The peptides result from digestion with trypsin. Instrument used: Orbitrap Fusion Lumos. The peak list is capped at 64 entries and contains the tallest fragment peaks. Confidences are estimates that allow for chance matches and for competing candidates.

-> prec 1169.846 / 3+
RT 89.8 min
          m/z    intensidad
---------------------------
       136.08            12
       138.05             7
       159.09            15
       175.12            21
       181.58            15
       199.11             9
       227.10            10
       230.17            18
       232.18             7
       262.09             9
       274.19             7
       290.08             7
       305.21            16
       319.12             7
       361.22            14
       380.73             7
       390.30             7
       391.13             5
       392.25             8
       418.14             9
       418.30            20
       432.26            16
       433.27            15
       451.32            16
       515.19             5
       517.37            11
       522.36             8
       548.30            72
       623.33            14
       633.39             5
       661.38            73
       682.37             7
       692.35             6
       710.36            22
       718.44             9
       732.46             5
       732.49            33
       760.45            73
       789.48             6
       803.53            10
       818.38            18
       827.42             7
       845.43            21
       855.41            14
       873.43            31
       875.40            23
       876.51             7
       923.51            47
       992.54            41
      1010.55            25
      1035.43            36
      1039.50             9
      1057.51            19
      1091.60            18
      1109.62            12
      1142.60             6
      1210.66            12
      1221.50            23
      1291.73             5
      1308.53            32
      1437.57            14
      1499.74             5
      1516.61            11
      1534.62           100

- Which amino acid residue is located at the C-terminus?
  R, that is, arginine.

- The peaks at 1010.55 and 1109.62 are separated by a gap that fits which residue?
  The distance between the peaks is 99.07, which fits the residue mass of valine (V), 99.07.

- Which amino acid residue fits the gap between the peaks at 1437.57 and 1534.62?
  Gap: 97.05 | Match: proline (P) | Residue mass: 97.05

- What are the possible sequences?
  {"[+304.2071]-QDIVYSVTC[+57.0215]EQC[+57.0215]WPESGEC[+57.0215]GPC[+57.0215]EASVR": 0.99}

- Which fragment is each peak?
  1534.62 = y14 | 760.45 = b4 | 661.38 = b3 | 548.30 = b2 | 923.51 = b5 | 992.54 = b6-H2O | 1035.43 = y9 | 1308.53 = y12 | 1010.55 = b6 | 875.40 = y8 | 1221.50 = y11 | 175.12 = y1 | 818.38 = y7 | 1091.60 = b7-H2O | 305.21 = intact tag | 432.26 = y4 | 433.27 = b1 | 159.09 = immonium W | 1437.57 = y13 | 361.22 = y3 | 136.08 = immonium Y | 1109.62 = b7 | 1210.66 = b8 | 1516.61 = y14-H2O | 227.10 = PE internal | 199.11 = PE-CO internal | 262.09 = TC[+57.0215] internal | 418.14 = C[+57.0215]EQ internal | 290.08 = C[+57.0215]E internal | 274.19 = y2 | 633.39 = a3 | 391.13 = TC[+57.0215]E internal | 1499.74 = b10 | 732.46 = a4

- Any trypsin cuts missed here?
  Missed sites: 0.

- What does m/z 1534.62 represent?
  That peak, m/z 1534.62, is y14: the last 14 residues (PESGECGPCEASVR), charge 1+.

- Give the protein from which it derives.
  Ephrin type-A receptor 2 (Epha2, Q03145), residues 359 to 385.

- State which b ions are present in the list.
  b1, b2, b3, b4, b5, b6, b7, b8 and b10.